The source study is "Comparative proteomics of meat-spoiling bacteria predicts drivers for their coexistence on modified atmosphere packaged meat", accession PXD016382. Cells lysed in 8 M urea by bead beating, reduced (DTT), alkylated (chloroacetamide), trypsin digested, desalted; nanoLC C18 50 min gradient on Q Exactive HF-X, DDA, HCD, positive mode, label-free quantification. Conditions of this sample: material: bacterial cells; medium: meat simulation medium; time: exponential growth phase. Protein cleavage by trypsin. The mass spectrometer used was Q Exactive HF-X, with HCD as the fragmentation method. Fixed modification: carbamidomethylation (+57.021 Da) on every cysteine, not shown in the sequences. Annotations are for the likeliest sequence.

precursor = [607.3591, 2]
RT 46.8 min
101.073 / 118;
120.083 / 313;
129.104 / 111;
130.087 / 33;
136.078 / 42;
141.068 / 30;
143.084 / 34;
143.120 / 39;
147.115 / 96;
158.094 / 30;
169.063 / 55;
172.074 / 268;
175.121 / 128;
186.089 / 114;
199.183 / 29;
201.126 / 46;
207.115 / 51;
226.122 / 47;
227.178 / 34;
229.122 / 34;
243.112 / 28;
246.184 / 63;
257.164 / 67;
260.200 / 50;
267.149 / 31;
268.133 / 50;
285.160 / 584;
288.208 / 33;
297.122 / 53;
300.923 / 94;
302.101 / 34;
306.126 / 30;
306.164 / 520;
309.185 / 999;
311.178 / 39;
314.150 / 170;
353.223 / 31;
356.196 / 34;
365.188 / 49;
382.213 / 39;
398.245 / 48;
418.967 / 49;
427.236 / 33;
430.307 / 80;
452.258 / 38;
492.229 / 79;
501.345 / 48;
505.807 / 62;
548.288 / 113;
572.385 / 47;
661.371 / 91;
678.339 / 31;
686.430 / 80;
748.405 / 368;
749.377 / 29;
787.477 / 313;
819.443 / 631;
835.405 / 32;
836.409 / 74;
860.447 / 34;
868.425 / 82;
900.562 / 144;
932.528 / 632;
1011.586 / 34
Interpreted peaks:
* 101.073 = imm. Q
* 129.104 = y1-H2O
* 130.087 = y1-NH3
* 147.115 = y1
* 158.094 = a2
* 169.063 = b2-NH3
* 186.089 = b2
* 260.200 = y2
* 297.122 = b3-NH3
* 314.150 = b3
* 427.236 = b4
* 430.307 = y4
* 501.345 = y5
* 505.807 = y10-H2O 2+
* 572.385 = y6
* 686.430 = y7
* 787.477 = y8
* 900.562 = y9
Proposed peptide: ANQLTNAAGLLK
Estimated confidence: 99%
Close rivals: none close
Error: +17.3 ppm | Explained intensity: 21% | Bond coverage: 9 of 11 | Precursor neutral mass: 1212.704 Da